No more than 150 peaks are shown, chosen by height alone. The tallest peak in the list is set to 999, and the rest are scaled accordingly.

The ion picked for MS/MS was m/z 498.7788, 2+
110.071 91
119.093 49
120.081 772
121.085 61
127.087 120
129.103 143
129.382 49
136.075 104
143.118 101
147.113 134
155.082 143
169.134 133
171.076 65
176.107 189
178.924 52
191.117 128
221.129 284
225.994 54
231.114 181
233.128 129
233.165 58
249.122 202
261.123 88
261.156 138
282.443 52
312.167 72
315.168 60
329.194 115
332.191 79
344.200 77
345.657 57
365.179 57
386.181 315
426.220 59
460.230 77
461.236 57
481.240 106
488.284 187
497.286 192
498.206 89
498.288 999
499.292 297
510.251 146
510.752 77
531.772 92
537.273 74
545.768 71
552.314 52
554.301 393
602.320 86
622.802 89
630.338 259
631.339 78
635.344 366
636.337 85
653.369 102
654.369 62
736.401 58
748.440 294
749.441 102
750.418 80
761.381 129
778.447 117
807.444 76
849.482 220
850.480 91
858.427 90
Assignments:
* 120.081 = Imm-F
* 121.085 = Imm-F isotope
* 129.103 = y1-H2O
* 147.113 = y1
* 221.129 = a2
* 231.114 = b2-H2O
* 249.122 = b2
* 261.156 = y2
* 315.168 = y3-NH3
* 332.191 = y3
* 344.200 = b3-H2O
* 488.284 = y5
* 635.344 = y6
* 736.401 = b7
* 748.440 = y7
* 749.441 = y7 isotope
* 849.482 = y8
* 850.480 = y8 isotope
Rank 1: FTLFGVANK - 99%
Modifications: none | Elemental formula: C48H73N11O12 | Monoisotopic mass: 995.5440 Da | Mass error: -1.0 ppm | Share of listed intensity explained: 36% | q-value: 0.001 | Measured neutral mass: 995.543 Da | Order not fixed by the main ion series: G5-V6

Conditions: Organism: Rattus norvegicus. The sample: material: decellularized polycaprolactone fiber reinforced biotube. Digested with trypsin. Acquired on Orbitrap Fusion with HCD.